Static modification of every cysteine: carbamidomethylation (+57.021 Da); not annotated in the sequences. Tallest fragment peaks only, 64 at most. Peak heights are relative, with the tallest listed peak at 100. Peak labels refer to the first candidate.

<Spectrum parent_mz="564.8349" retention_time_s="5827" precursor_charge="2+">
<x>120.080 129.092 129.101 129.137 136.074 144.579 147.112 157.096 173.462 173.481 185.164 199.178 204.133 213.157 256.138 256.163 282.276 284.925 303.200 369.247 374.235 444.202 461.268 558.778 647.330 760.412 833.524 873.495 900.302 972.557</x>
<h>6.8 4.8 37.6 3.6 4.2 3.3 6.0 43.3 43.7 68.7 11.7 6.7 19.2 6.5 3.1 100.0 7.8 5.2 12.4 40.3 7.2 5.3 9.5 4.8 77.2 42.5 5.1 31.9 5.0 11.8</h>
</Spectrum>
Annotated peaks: 147.112 y1 +K, 204.133 y2 +G, 303.200 y3 +V, 374.235 y4 +A, 461.268 y5 +S, 647.330 y7 +GE, 760.412 y8 +L, 873.495 y9 +L, 972.557 y10 +V, 157.096 b1 +(carb)-L, 256.163 b2 +V, 369.247 b3 +L, 129.101 a1, 185.164 VL-CO internal, 213.157 VL internal
Likeliest peptide: (carb)-LVLLGESAVGK (90%)
Elemental formula: C50H89N13O16
Calculated monoisotopic mass: 1127.6550 Da
Share of listed intensity explained: 72%
Backbone bonds with an ion: 9 of 10
Residues whose order the peaks leave open: G5-E6

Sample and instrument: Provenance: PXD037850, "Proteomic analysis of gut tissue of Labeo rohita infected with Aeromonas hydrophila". The biological source of the sample is Labeo rohita. The sample: material: intestine tissue; treatment: vehicle (PBS injection); time: 48 hours post infection. Peptides were produced with trypsin as the protease. Run on Orbitrap Fusion, fragmented with HCD.